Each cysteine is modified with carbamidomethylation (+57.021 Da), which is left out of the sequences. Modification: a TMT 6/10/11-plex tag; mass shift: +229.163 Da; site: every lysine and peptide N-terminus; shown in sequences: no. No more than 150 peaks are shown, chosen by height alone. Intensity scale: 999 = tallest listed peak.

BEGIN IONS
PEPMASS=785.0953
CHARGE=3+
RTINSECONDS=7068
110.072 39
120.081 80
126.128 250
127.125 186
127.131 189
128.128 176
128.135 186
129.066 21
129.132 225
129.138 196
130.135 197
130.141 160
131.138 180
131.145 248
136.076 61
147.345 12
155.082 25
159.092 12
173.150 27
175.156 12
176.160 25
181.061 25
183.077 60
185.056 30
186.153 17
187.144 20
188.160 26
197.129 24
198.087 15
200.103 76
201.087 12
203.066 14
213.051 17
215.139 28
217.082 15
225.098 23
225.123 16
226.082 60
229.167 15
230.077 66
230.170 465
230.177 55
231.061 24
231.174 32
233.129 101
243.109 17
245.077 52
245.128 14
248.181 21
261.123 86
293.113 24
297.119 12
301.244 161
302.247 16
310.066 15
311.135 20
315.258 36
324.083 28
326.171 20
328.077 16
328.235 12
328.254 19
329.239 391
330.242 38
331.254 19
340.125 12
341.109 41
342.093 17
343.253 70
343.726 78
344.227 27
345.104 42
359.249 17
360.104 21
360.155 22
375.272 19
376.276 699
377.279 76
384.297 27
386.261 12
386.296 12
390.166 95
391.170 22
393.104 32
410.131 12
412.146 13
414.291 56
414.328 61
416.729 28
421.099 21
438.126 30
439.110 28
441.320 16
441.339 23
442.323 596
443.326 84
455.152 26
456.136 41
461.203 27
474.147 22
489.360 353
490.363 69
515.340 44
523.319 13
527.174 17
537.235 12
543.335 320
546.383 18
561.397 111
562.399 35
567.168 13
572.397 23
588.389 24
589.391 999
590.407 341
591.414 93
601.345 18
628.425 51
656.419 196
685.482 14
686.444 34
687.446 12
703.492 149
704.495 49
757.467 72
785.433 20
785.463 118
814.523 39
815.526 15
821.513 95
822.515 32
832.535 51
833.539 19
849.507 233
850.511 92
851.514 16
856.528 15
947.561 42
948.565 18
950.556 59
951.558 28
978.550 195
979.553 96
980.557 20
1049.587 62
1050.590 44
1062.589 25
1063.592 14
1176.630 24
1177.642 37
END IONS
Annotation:
376.276 y1 +K
489.360 y2 +I
590.407 y3 +T
703.492 y4 +L
832.535 y5 +E
947.561 y6 +D
1062.589 y7 +D
1176.630 y8 +N
329.239 b1 +V
442.323 b2 +I
589.391 b3 +F
686.444 b4 +P
849.507 b5 +Y
978.550 b6 +E
1049.587 b7 +A
1177.642 b8 +Q
359.249 y1-NH3
572.397 y3-H2O
685.482 y4-H2O
814.523 y5-H2O
301.244 a1
414.328 a2
561.397 a3
821.513 a5
950.556 a6
183.077 internal EA-H2O
187.144 internal LT-CO
197.129 internal LT-H2O
200.103 internal AQ
201.087 internal EA
203.066 internal DD-CO
215.139 internal LT
217.082 internal DE-CO
230.077 internal ND
231.061 internal DD
233.129 internal PY-CO
243.109 internal QN
245.077 internal DE
245.128 internal FP
261.123 internal PY
293.113 internal YE
342.093 internal DDE-H2O
345.104 internal NDD
360.104 internal DDE
390.166 internal PYE
461.203 internal PYEA
474.147 internal NDDE
537.235 internal FPYE
120.081 immonium F
136.076 immonium Y
230.170 whole tag
126.128 tag reporter
127.125 tag reporter
127.131 tag reporter
128.128 tag reporter
128.135 tag reporter
129.132 tag reporter
129.138 tag reporter
130.135 tag reporter
130.141 tag reporter
131.138 tag reporter
131.145 tag reporter
231.174 whole tag isotope
302.247 a1 isotope
330.242 b1 isotope
377.279 y1 isotope
391.170 internal PYE isotope
443.326 b2 isotope
490.363 y2 isotope
562.399 a3 isotope
591.414 y3 isotope
687.446 b4 isotope
704.495 y4 isotope
815.526 y5-H2O isotope
822.515 a5 isotope
833.539 y5 isotope
850.511 b5 isotope
851.514 b5 2nd isotope
948.565 y6 isotope
951.558 a6 isotope
979.553 b6 isotope
980.557 b6 2nd isotope
1050.590 b7 isotope
1063.592 y7 isotope
First choice: VIFPYEAQNDDELTIK (confidence 0.99)
Modified residues: only the fixed ones | Chemical formula: C102[13C]8H171N21[15N]2O33 | Calculated monoisotopic mass: 2352.2619 Da | Precursor error: +0.9 ppm | Share of listed intensity explained: 81% | Cleavages seen: 15 of 15 | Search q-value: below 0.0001 | Protein match: SH3 domain-containing kinase-binding protein 1 (SH3KBP1, Q96B97) | Organism: Homo sapiens | Precursor neutral mass: 2352.264 Da | Stretches of unproven order: none

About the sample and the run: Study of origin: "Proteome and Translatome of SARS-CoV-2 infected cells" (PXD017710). Source organism: Homo sapiens. Sample details: run type: fraction series; material: cells; fraction: 4. Proteolysis: trypsin. Which instrument and fragmentation? Q Exactive HF and HCD.